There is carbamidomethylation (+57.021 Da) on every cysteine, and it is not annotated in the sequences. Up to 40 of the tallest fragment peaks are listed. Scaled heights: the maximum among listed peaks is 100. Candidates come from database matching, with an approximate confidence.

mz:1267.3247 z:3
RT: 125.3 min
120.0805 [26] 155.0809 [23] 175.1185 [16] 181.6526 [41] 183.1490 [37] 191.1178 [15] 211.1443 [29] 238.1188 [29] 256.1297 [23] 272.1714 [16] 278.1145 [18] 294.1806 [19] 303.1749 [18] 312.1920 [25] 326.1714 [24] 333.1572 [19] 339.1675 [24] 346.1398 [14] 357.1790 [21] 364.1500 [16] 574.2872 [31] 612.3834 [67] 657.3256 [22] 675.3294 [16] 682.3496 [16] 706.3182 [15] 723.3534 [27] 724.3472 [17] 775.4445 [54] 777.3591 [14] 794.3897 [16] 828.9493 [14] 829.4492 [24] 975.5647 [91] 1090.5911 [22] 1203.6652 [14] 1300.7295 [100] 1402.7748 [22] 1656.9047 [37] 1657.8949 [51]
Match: AFNYNLATSQPITFDTLFVPGTTPLDSIYPIVQR
Estimated confidence: highly likely, 90%
Calculated monoisotopic mass: 3798.9509 Da
Backbone bonds with an ion: 12 of 33
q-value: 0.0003
Protein match: Esterase Rv3036c (TB22.2, I6YF08)
Position in protein: 130-163
Precursor neutral mass: 3798.952 Da
Order not shown by the fragments: A1-N3, Y4-L6, T8-V19, P20-T23, S27-I28, P30-V32
Explained peaks:
120.0805 [26][F immonium] 155.0809 [23][internal-PG] 175.1185 [16][y1] 181.6526 [41][none] 183.1490 [37][internal-PI-CO] 191.1178 [15][a2] 211.1443 [29][internal-PI] 238.1188 [29][internal-PGT-H2O] 256.1297 [23][internal-PGT] 272.1714 [16][none] 278.1145 [18][internal-NY] 294.1806 [19][internal-PIT-H2O] 303.1749 [18][y2] 312.1920 [25][internal-PIT] 326.1714 [24][internal-PLD] 333.1572 [19][b3] 339.1675 [24][none] 346.1398 [14][internal-TFD-H2O] 357.1790 [21][internal-PGTT] 364.1500 [16][internal-TFD] 574.2872 [31][internal-PITFD] 612.3834 [67][y5] 657.3256 [22][none] 675.3294 [16][none] 682.3496 [16][none] 706.3182 [15][b6-NH3] 723.3534 [27][b6] 724.3472 [17][none] 775.4445 [54][y6] 777.3591 [14][b7-NH3] 794.3897 [16][b7] 828.9493 [14][y15++] 829.4492 [24][y15++ isotope] 975.5647 [91][y8] 1090.5911 [22][y9] 1203.6652 [14][y10] 1300.7295 [100][y11] 1402.7748 [22][none] 1656.9047 [37][y15] 1657.8949 [51][y15 isotope]

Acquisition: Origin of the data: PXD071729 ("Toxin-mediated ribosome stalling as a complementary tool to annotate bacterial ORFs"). Biological source: Mycobacterium tuberculosis H37Rv. The peptides come from proteins digested with trypsin. Analysis was carried out on Orbitrap Eclipse.